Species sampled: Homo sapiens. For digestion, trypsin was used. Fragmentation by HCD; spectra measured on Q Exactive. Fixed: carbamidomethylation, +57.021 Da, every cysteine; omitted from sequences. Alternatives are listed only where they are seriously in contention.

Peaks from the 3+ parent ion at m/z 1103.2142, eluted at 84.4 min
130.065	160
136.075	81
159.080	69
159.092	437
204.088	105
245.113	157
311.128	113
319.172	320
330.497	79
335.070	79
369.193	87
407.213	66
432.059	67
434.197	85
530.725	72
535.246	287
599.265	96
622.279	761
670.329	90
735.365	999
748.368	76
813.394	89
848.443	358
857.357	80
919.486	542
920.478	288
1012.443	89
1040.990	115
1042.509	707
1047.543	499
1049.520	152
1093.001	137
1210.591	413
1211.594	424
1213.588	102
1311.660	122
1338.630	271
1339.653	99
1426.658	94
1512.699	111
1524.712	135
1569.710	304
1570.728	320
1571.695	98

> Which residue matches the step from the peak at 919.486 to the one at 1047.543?
The gap is 128.057, which matches glutamine (Q), residue mass 128.059.

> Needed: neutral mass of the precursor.
3306.621 Da; that is (m/z − 1.00728) times 3.

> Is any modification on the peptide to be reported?
No modifications to list.

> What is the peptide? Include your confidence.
{"VTWVNAHAYPAQWTLGSNTYQAILSTDGSR": "confident, 99%"}

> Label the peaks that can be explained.
m/z 136.08: imm. Y
m/z 159.09: imm. W
m/z 319.17: y(3)
m/z 369.19: b(3)-H2O
m/z 434.20: y(4)
m/z 535.25: y(5)
m/z 622.28: y(6)
m/z 735.37: y(7)
m/z 748.37: y(14)-NH3^2
m/z 813.39: b(14)^2
m/z 848.44: y(8)
m/z 919.49: y(9)
m/z 1040.99: b(19)-NH3^2
m/z 1042.51: b(9)
m/z 1047.54: y(10)
m/z 1049.52: b(19)^2
m/z 1210.59: b(11)
m/z 1211.59: b(11) iso1
m/z 1311.66: y(12)
m/z 1512.70: y(14)
m/z 1524.71: b(13)

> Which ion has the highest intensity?
Peak at m/z 735.365, assigned y(7): the last 7 residues (LSTDGSR), charge 1+.

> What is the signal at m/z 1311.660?
The signal at m/z 1311.660 corresponds to y(12), namely the last 12 residues (TYQAILSTDGSR), charge 1+.

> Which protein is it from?
Mucin-4 (MUC4, Q99102), residues 4451 to 4480.

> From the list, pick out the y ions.
y3, y4, y5, y6, y7, y8, y9, y10, y12 and y14.